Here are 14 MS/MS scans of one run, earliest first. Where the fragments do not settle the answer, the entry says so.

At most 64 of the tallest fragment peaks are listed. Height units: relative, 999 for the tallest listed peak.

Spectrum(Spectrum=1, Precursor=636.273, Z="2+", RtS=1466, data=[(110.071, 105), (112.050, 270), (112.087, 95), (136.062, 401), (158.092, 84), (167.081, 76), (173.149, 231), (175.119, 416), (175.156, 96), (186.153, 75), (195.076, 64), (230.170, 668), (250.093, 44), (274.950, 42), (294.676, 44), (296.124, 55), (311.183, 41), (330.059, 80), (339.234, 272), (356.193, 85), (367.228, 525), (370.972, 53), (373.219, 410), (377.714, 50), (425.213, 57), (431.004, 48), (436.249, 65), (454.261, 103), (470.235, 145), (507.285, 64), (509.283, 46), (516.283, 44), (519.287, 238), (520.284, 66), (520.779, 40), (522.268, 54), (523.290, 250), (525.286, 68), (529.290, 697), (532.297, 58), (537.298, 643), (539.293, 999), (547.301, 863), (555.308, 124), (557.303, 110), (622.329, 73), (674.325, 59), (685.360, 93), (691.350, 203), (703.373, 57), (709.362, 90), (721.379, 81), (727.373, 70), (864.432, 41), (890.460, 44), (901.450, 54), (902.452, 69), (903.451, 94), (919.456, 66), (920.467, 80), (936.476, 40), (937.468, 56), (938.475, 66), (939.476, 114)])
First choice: [+229.1629]-HST[+79.9663]PS[+79.9663]PTR
Est. probability: 98%
Competing matches: n/a
Monoisotopic mass: 1270.5311 Da; Bond coverage: 4 of 7; Protein's organism: Homo sapiens
Fragment annotation:
- y1, 175.119
- y3, 373.219
- b1, 367.228
- b2, 454.261
- y1-NH3, 158.092
- y3-NH3, 356.193
- y5-H3PO4, 539.293
- b2-H2O, 436.249
- b3-H3PO4, 537.298
- a1, 339.234
- imm. H, 110.071
- imm. R-NH3, 112.087
- tag ion, 230.170

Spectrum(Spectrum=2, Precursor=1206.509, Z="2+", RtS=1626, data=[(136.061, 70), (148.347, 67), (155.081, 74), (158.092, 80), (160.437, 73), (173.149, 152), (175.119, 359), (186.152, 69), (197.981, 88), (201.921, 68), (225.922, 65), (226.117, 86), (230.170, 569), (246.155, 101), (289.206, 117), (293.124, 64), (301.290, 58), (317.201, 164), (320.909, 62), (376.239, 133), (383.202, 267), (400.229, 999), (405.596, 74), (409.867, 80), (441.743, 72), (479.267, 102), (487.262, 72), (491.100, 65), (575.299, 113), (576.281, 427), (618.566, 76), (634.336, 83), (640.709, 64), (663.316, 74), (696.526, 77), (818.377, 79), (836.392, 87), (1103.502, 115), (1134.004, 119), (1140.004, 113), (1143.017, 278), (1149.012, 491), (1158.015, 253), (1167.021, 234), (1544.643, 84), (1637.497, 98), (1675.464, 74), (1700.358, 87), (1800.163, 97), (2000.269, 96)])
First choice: [+229.1629]-SSGNSSSS[+79.9663]GSGSGSTSAGSSSPGAR
Est. probability: 15%
Competing matches: [+229.1629]-SSGNSSSSGSGSGSTSAGSS[+79.9663]SPGAR (confidence 15%); [+229.1629]-SSGNSSSSGSGSGSTS[+79.9663]AGSSSPGAR (confidence 10%); [+229.1629]-SSGNSSSSGSGSGS[+79.9663]TSAGSSSPGAR (confidence 10%)
Fragment annotation (first sequence):
- y1, 175.119
- y2, 246.155
- y4, 400.229
- y5, 487.262
- b1, 317.201
- b4, 575.299
- b7, 836.392
- y1-NH3, 158.092
- y4-NH3, 383.202
- y13-H2O, 1103.502
- b7-H2O, 818.377
- a1, 289.206
- a2, 376.239
- int(PGA), 226.117
- tag ion, 230.170

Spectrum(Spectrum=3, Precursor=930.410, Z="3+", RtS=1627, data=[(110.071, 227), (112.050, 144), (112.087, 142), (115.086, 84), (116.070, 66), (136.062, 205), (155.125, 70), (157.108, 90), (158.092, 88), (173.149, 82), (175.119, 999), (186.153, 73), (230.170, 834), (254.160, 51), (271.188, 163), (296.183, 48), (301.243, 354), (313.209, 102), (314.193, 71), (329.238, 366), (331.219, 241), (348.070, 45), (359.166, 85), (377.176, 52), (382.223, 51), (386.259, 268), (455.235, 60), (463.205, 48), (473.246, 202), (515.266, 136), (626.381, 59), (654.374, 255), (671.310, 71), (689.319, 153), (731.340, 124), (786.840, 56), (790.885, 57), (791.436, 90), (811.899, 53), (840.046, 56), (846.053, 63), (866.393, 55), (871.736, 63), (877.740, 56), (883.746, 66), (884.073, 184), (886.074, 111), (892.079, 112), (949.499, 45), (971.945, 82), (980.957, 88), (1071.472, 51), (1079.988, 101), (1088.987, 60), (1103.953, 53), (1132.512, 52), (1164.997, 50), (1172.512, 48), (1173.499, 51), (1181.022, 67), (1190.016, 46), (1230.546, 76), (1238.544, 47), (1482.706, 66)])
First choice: [+229.1629]-VGPGNHGTEGSGGERHSDTDS[+79.9663]DRR
Est. probability: 85%
Competing matches: n/a
Monoisotopic mass: 2788.2113 Da; Bond coverage: 9 of 23; Protein's organism: Homo sapiens
Fragment annotation:
- y1, 175.119
- y2, 331.219
- b1, 329.238
- b2, 386.259
- b5, 654.374
- b6, 791.436
- b8, 949.499
- b18++, 980.957
- b20++, 1088.987
- y1-H2O, 157.108
- y1-NH3, 158.092
- y2-H2O, 313.209
- y2-NH3, 314.193
- y4-H3PO4, 515.266
- y6-H3PO4, 731.340
- b18-H2O++, 971.945
- b20-H2O++, 1079.988
- b22-H3PO4++, 1181.022
- a1, 301.243
- a5, 626.381
- int(PGNHG), 463.205
- imm. H, 110.071
- imm. R-NH3, 112.087
- tag ion, 230.170

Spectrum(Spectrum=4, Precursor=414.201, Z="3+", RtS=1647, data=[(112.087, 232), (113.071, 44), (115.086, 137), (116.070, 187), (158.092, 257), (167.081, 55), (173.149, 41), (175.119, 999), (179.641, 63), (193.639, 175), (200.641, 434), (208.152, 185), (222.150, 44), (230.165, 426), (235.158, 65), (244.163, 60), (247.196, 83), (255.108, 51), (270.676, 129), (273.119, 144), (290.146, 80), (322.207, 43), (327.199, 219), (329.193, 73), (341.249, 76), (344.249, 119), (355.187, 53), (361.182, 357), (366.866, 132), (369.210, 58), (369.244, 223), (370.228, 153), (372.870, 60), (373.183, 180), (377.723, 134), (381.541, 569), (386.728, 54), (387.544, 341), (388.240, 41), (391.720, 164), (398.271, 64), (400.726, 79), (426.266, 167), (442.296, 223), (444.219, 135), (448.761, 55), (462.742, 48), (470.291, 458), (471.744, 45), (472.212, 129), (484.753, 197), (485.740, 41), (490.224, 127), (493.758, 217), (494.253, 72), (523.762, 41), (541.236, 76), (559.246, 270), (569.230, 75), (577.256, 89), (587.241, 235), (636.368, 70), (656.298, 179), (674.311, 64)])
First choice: [+229.1629]-RTPS[+79.9663]EADR
Est. probability: 60%
Competing matches: [+229.1629]-RT[+79.9663]PSEADR (confidence 40%)
Protein's organism: Homo sapiens
Fragment annotation (first sequence):
- y1, 175.119
- y2, 290.146
- y3, 361.182
- y4, 490.224
- b1++, 193.639
- b2++, 244.163
- y1-NH3, 158.092
- y2-NH3, 273.119
- y4-H2O, 472.212
- y5-H3PO4, 559.246
- y6-H3PO4, 656.298
- b2-NH3, 470.291
- b2-H2O++, 235.158
- b4-H3PO4++, 327.199
- b5-H3PO4++, 391.720
- b7-H3PO4++, 484.753
- parent-H3PO4+++, 381.541
- imm. R-NH3, 112.087

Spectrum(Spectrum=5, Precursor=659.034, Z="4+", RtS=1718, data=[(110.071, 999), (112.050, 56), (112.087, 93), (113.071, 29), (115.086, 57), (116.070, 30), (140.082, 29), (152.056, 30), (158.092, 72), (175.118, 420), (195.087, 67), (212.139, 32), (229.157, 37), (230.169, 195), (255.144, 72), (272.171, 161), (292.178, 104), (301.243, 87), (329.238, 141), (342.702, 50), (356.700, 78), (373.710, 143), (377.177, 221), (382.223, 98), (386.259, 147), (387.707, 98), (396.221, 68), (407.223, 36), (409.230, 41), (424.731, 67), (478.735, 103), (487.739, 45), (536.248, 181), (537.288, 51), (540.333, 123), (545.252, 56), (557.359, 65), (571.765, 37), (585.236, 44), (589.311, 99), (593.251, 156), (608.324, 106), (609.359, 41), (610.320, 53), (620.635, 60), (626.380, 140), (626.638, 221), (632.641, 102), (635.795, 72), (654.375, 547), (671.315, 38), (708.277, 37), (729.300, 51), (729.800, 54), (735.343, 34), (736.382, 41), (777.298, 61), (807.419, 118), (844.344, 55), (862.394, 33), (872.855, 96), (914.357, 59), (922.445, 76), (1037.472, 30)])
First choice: [+229.1629]-VGPGNHGTEGSGGERHS[+79.9663]DTDSDR
Est. probability: 95%
Competing matches: n/a
Monoisotopic mass: 2632.1102 Da; Bond coverage: 10 of 22; Protein's organism: Homo sapiens
Fragment annotation:
- y1, 175.118
- y3, 377.177
- y5, 593.251
- y6, 708.277
- b1, 329.238
- b2, 386.259
- b4, 540.333
- b5, 654.375
- b6++, 396.221
- b7++, 424.731
- y1-NH3, 158.092
- y7-H3PO4, 777.298
- y8-H3PO4, 914.357
- y14-H3PO4++, 729.300
- y16-H3PO4++, 844.344
- y17-H3PO4++, 872.855
- b6-NH3++, 387.707
- a1, 301.243
- a5, 626.380
- int(HG), 195.087
- imm. H, 110.071
- imm. R-NH3, 112.087
- tag ion, 230.169
- y14-H3PO4++ isotope, 729.800

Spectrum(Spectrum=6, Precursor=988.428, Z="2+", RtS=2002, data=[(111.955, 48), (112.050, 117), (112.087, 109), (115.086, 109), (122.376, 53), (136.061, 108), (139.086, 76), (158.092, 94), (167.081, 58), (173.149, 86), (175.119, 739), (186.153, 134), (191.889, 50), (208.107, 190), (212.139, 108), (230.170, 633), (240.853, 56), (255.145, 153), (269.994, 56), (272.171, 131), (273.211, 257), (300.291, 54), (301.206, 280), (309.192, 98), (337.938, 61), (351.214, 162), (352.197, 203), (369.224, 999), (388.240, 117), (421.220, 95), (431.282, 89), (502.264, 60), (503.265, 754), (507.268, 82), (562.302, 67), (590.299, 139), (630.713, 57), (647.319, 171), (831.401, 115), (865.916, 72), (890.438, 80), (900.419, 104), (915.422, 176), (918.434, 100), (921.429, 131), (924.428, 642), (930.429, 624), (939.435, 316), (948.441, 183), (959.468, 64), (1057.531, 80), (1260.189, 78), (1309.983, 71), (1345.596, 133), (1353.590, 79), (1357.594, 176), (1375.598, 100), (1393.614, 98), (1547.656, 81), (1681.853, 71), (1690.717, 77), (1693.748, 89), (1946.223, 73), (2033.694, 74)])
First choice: [+229.1629]-ASDSGPSSSSSSSSS[+79.9663]PPR
Est. probability: 80%
Competing matches: n/a
Fragment annotation:
- y1, 175.119
- y2, 272.171
- y3, 369.224
- b1, 301.206
- b2, 388.240
- b3, 503.265
- b4, 590.299
- b5, 647.319
- b7, 831.401
- b8, 918.434
- b13, 1353.590
- y1-NH3, 158.092
- y2-NH3, 255.145
- y3-H2O, 351.214
- y3-NH3, 352.197
- y15-H3PO4, 1375.598
- b8-H2O, 900.419
- a1, 273.211
- a4, 562.302
- a8, 890.438
- parent-H3PO4++, 939.435
- imm. R-NH3, 112.087
- tag ion, 230.170

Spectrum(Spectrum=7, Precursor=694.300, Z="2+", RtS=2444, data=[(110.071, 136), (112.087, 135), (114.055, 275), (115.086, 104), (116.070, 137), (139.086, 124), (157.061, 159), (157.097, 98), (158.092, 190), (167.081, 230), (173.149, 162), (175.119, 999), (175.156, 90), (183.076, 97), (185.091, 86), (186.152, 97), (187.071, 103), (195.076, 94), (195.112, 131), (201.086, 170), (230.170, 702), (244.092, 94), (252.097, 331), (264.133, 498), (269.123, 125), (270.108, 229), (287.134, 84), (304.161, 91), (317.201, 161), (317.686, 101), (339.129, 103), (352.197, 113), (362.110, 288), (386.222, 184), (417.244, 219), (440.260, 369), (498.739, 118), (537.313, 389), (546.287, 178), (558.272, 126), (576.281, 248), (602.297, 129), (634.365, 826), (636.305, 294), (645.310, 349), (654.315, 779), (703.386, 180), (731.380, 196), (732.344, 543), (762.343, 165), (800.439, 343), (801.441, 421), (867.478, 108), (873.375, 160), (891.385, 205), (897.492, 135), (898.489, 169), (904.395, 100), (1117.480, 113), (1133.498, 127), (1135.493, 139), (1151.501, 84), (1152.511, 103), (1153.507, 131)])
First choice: [+229.1629]-SS[+79.9663]GDGEELER
Est. probability: 98%
Competing matches: n/a
Monoisotopic mass: 1386.5867 Da; Bond coverage: 7 of 9; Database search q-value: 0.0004; Protein's organism: Homo sapiens
Fragment annotation:
- y1, 175.119
- y2, 304.161
- y3, 417.244
- y4, 546.287
- y6, 732.344
- y8, 904.395
- b1, 317.201
- y1-NH3, 158.092
- y2-NH3, 287.134
- b2-H3PO4, 386.222
- b4-H3PO4, 558.272
- b7-H3PO4, 873.375
- parent-H3PO4++, 645.310
- imm. R-NH3, 112.087
- tag ion, 230.170

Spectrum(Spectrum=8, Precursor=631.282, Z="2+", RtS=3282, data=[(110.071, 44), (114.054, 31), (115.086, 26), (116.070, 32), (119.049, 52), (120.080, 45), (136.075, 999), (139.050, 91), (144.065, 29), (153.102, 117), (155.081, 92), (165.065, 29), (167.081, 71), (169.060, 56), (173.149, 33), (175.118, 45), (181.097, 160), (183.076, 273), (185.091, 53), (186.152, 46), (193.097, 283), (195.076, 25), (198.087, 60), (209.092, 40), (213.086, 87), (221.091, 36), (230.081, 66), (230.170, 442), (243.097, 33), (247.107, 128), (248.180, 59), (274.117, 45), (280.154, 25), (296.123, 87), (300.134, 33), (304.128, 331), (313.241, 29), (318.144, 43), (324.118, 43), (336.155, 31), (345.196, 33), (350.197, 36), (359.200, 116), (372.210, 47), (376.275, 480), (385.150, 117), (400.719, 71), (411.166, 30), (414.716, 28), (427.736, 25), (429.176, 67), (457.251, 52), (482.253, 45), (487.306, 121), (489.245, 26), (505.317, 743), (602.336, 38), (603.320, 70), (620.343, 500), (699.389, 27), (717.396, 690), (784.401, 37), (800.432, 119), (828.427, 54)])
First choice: [+42.0106]-TGYT[+79.9663]PDEK[+229.1629]
Est. probability: 99%
Competing matches: n/a
Monoisotopic mass: 1260.5478 Da; Bond coverage: 5 of 7; Protein's organism: Homo sapiens
Fragment annotation:
- y1, 376.275
- y2, 505.317
- y3, 620.343
- y4, 717.396
- y4++, 359.200
- b1, 144.065
- y2-H2O, 487.306
- y3-H2O, 602.336
- y3-NH3, 603.320
- y4-H2O, 699.389
- y4-H2O++, 350.197
- y5-H3PO4, 800.432
- y5-H3PO4++, 400.719
- y6-H3PO4++, 482.253
- b2-H2O, 183.076
- a1, 116.070
- a3, 336.155
- int(PD-CO), 185.091
- int(GY-CO), 193.097
- int(PD), 213.086
- int(GY), 221.091
- imm. Y, 136.075
- tag ion, 230.170

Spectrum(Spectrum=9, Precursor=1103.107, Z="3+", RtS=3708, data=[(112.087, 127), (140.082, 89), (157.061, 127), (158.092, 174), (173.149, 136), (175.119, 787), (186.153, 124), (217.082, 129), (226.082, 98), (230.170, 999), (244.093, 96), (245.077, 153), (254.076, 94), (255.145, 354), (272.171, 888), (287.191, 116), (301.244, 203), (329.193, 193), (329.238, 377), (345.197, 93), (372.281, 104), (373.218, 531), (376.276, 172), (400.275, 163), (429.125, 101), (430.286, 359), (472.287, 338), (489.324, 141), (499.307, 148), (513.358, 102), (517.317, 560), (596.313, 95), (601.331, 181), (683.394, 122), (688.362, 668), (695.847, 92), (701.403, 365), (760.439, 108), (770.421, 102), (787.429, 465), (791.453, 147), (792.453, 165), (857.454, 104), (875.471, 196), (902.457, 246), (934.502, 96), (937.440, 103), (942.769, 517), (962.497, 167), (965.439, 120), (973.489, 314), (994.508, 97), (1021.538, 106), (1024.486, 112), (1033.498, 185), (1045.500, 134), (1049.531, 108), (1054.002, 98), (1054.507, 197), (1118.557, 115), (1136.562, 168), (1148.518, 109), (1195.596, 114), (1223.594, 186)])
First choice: [+229.1629]-VTSPSSSSSSSSSDS[+79.9663]ES[+79.9663]DDEADVSEVTPR
Est. probability: 25%
Competing matches: [+229.1629]-VTSPSSSSSSSSS[+79.9663]DSES[+79.9663]DDEADVSEVTPR (confidence 20%); [+229.1629]-VTSPSSSSSSSSS[+79.9663]DS[+79.9663]ESDDEADVSEVTPR (confidence 15%); [+229.1629]-VTSPSSSSSSSS[+79.9663]SDSES[+79.9663]DDEADVSEVTPR (confidence 10%)
Fragment annotation (first sequence):
- y1, 175.119
- y2, 272.171
- y3, 373.218
- y4, 472.287
- y5, 601.331
- y6, 688.362
- y7, 787.429
- y8, 902.457
- y9, 973.489
- b1, 329.238
- b2, 430.286
- b3, 517.317
- b5, 701.403
- b7, 875.471
- b8, 962.497
- b9, 1049.531
- b10, 1136.562
- b11, 1223.594
- y1-NH3, 158.092
- y2-NH3, 255.145
- b3-H2O, 499.307
- b5-H2O, 683.394
- b6-H2O, 770.421
- b7-H2O, 857.454
- b10-H2O, 1118.557
- a1, 301.244
- a3, 489.324
- a8, 934.502
- a9, 1021.538
- a11, 1195.596
- int(SE), 217.082
- int(DE), 245.077
- imm. R-NH3, 112.087
- tag ion, 230.170

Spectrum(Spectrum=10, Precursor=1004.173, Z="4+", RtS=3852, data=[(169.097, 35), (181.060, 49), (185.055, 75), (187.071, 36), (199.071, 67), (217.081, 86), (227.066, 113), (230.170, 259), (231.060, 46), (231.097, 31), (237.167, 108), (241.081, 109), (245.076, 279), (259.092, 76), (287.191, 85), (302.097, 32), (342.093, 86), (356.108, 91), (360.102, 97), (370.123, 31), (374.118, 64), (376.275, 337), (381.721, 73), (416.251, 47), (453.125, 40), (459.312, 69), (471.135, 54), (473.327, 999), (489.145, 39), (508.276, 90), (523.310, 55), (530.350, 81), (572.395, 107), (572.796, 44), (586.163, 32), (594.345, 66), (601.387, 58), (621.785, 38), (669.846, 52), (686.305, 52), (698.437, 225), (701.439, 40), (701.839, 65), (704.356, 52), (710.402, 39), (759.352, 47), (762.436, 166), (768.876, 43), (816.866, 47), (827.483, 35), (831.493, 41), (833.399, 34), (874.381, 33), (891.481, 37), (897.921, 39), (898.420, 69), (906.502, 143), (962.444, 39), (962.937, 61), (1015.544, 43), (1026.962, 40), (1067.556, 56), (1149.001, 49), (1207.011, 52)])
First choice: [+229.1629]-GPPTQELDRDS[+79.9663]EEEEEEDDEDGEDEEEVPK[+229.1629]
Est. probability: 99%
Competing matches: n/a
Monoisotopic mass: 4012.6636 Da; Bond coverage: 8 of 29; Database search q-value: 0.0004; Protein's organism: Homo sapiens
Fragment annotation:
- y1, 376.275
- y2, 473.327
- y2++, 237.167
- y3, 572.395
- y4, 701.439
- b1, 287.191
- b5, 710.402
- b8, 1067.556
- b10++, 669.846
- b11-H3PO4++, 704.356
- b12-H3PO4++, 768.876
- b13-H3PO4++, 833.399
- b14-H3PO4++, 897.921
- b15-H3PO4++, 962.444
- b16-H3PO4++, 1026.962
- b18-H3PO4++, 1149.001
- int(EDG), 302.097
- int(EDD-H2O), 342.093
- int(EED-H2O), 356.108
- int(EDD), 360.102
- int(EED), 374.118
- int(EEDD), 489.145
- tag ion, 230.170
- b14-H3PO4++ isotope, 898.420
- b15-H3PO4++ isotope, 962.937

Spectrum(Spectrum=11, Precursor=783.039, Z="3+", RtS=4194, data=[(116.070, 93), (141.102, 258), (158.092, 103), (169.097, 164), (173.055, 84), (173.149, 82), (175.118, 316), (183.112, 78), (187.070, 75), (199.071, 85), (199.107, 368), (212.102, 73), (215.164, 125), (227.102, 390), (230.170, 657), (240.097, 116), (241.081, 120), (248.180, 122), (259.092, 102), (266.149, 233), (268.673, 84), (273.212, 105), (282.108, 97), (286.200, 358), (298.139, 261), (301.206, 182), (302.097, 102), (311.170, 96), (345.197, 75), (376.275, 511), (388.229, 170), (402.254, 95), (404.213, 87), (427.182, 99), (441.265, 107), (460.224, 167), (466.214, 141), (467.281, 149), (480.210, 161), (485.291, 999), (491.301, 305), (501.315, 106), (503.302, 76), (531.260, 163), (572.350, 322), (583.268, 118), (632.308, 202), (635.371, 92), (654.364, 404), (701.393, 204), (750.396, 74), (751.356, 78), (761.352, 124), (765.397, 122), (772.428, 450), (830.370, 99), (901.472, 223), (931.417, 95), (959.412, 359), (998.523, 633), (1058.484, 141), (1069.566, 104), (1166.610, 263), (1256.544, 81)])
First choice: [+229.1629]-ATT[+79.9663]PADGEEPAPEAEALAAAR
Est. probability: 98%
Competing matches: n/a
Monoisotopic mass: 2346.0943 Da; Bond coverage: 14 of 20; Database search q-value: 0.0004; Protein's organism: Homo sapiens
Fragment annotation:
- y1, 175.118
- y4, 388.229
- y5, 501.315
- y6, 572.350
- y7, 701.393
- y8, 772.428
- y9, 901.472
- y10, 998.523
- y11, 1069.566
- y12, 1166.610
- b1, 301.206
- b2, 402.254
- b3, 583.268
- b5, 751.356
- y1-NH3, 158.092
- b3-H3PO4, 485.291
- a1, 273.212
- int(PAP), 266.149
- int(EPA), 298.139
- int(DGE), 302.097
- int(EEPA), 427.182
- tag ion, 230.170

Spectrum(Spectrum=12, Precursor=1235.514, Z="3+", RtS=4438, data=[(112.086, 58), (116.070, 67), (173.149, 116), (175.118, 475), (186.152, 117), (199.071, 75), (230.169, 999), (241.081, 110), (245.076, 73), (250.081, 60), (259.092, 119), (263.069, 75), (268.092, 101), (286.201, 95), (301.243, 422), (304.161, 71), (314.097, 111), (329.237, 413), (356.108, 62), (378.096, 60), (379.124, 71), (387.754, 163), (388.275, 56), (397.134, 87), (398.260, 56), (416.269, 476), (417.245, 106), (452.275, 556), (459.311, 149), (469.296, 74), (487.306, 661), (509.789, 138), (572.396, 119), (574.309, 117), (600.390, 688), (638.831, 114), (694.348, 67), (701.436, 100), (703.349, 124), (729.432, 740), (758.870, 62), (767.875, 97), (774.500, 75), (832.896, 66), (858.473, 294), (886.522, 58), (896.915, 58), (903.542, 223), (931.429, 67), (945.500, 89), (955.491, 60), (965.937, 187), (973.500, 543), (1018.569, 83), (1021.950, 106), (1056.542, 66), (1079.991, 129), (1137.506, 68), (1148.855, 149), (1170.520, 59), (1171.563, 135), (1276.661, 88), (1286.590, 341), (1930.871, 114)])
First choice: [+229.1629]-VSALEEDM[+15.9949]DDVES[+79.9663]S[+79.9663]EEEEEEDEK[+229.1629]LER
Est. probability: 99%
Competing matches: n/a
Monoisotopic mass: 3703.5150 Da; Bond coverage: 18 of 25; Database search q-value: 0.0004; Protein's organism: Homo sapiens
Fragment annotation:
- y1, 175.118
- y2, 304.161
- y3, 417.245
- y4, 774.500
- y4++, 387.754
- y5, 903.542
- y5++, 452.275
- y6, 1018.569
- y6++, 509.789
- y7++, 574.309
- y8, 1276.661
- y8++, 638.831
- y9++, 703.349
- y10++, 767.875
- y12++, 896.915
- b1, 329.237
- b2, 416.269
- b3, 487.306
- b4, 600.390
- b5, 729.432
- b6, 858.473
- b7, 973.500
- y5-NH3, 886.522
- y9-H2O++, 694.348
- y10-H2O++, 758.870
- y13-H3PO4++, 931.429
- b2-H2O, 398.260
- b3-H2O, 469.296
- b7-H2O, 955.491
- b8-CH4SO, 1056.542
- b9-CH4SO, 1171.563
- b10-CH4SO, 1286.590
- a1, 301.243
- a2, 388.275
- a3, 459.311
- a4, 572.396
- a5, 701.436
- a7, 945.500
- int(EE-H2O), 241.081
- int(ED), 245.076
- int(EE), 259.092
- int(DM[+15.9949]), 263.069
- int(DM[+15.9949]D), 378.096
- imm. R-NH3, 112.086
- tag ion, 230.169

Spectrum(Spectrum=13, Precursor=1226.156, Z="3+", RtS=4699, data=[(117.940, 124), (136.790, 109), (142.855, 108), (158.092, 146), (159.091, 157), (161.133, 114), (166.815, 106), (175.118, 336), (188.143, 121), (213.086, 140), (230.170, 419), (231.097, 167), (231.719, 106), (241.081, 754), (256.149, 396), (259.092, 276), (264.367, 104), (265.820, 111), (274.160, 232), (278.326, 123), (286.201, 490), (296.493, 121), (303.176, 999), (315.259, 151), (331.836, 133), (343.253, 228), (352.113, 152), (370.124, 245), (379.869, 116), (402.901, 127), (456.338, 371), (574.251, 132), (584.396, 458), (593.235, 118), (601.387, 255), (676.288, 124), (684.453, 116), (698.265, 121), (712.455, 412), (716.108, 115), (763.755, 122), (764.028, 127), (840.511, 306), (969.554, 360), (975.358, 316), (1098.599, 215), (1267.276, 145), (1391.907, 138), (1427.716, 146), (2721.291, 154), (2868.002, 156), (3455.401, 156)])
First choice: [+229.1629]-LLQQQEEEEAC[+57.0215]LEEEEEEEDS[+79.9663]DEEDQR
Est. probability: 90%
Competing matches: n/a
Monoisotopic mass: 3675.4618 Da; Bond coverage: 11 of 26; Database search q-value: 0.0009; Protein's organism: Homo sapiens
Fragment annotation:
- y1, 175.118
- y2, 303.176
- y5, 676.288
- b1, 343.253
- b2, 456.338
- b3, 584.396
- b4, 712.455
- b5, 840.511
- b6, 969.554
- b7, 1098.599
- b10, 1427.716
- y1-NH3, 158.092
- y8-H3PO4, 975.358
- a1, 315.259
- tag ion, 230.170

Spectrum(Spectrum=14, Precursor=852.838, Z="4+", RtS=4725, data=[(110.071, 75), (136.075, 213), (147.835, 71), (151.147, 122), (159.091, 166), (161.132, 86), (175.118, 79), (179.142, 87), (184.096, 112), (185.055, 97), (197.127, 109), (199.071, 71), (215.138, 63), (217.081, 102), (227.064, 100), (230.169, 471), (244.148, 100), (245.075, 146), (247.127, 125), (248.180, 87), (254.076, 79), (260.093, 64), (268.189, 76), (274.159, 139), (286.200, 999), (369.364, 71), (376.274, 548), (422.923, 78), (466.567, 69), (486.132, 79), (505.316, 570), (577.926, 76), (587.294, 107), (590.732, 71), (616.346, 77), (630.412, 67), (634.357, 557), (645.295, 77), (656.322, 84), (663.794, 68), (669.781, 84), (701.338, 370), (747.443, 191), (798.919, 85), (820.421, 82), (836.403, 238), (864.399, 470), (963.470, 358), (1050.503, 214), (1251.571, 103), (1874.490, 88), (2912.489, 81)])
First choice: [+229.1629]-NQDNYVSWS[+79.9663]DS[+79.9663]EDDDEDEEIEEK[+229.1629]
Est. probability: 85%
Competing matches: n/a
Monoisotopic mass: 3407.3169 Da; Bond coverage: 9 of 22; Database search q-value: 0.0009; Protein's organism: Homo sapiens
Fragment annotation:
- y1, 376.274
- y2, 505.316
- y3, 634.357
- y4, 747.443
- b3, 587.294
- b4, 701.338
- b5, 864.399
- b6, 963.470
- b7, 1050.503
- y3-H2O, 616.346
- a5, 836.403
- int(ED-CO), 217.081
- int(ED-H2O), 227.064
- int(ED), 245.075
- imm. Y, 136.075
- imm. W, 159.091
- tag ion, 230.169

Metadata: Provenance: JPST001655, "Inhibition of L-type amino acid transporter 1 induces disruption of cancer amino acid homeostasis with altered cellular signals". This sample is of Homo sapiens origin. Phosphoproteomics of three human biliary tract cancer cell lines treated briefly with the LAT1 inhibitor JPH203 versus untreated controls. Cells were treated for 15 or 30 minutes to find immediate phosphorylation signaling changes. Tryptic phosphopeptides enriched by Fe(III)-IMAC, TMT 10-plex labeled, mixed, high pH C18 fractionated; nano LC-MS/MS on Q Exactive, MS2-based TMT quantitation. Sample conditions: material: biliary tract cancer cells; strain: KKU-100; time: 15 min; extract: Fe(III)-IMAC phosphopeptide enrichment. Enzyme: trypsin. The mass spectrometer used for acquisition was Q Exactive.